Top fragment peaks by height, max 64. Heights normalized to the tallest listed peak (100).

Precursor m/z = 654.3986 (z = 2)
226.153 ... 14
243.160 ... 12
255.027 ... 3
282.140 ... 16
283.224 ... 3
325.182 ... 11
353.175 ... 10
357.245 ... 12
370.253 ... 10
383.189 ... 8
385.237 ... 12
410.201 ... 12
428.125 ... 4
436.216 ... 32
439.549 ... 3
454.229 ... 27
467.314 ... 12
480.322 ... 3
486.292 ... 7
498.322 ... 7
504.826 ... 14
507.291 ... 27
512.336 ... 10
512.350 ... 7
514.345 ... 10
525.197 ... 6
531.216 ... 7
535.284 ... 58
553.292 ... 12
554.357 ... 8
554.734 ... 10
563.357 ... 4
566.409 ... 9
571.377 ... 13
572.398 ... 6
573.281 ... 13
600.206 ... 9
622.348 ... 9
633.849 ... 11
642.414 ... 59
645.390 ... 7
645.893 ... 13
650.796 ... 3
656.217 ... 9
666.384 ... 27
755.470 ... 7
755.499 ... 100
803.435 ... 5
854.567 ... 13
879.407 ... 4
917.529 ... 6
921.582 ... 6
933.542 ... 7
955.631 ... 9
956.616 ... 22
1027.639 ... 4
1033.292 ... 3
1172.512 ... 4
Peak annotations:
| m/z | ion |
|---|---|
| 357.245 | y3 +LPK |
| 571.377 | y5 +TL |
| 642.414 | y6 +A |
| 755.499 | y7 +L |
| 854.567 | y8 +V |
| 955.631 | y9 +T |
| 563.357 | y11 2+ +VA |
| 282.140 | b3 +(pyro)-QAV |
| 353.175 | b4 +A |
| 454.229 | b5 +T |
| 553.292 | b6 +V |
| 666.384 | b7 +L |
| 226.153 | y2-H2O |
| 554.357 | y5-NH3 |
| 504.826 | y10-H2O 2+ |
| 436.216 | b5-H2O |
| 535.284 | b6-H2O |
| 933.542 | b10-H2O |
| 325.182 | a4 |
| 645.390 | p-H2O 2+ |
| 645.893 | p-NH3 2+ |
Best match: (pyro)-QAVATVLATLLPK 99%
Molecular formula: C61H106N14O17
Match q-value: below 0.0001
From protein: NAD(FAD)-utilizing dehydrogenase (CCNA_01545, A0A0H3C7P9)
Protein positions: 276-288
Organism: Caulobacter vibrioides
Neutral mass: 1306.783 Da
Order not shown by the fragments: Q1-A2, T9-L10, L11-K13

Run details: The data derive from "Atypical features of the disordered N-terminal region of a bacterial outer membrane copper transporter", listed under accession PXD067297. Sample: Caulobacter vibrioides NA1000. Recorded for this sample: strain: NA1000; medium: PYE. The sample was digested using trypsin. Analysis was carried out on timsTOF Pro.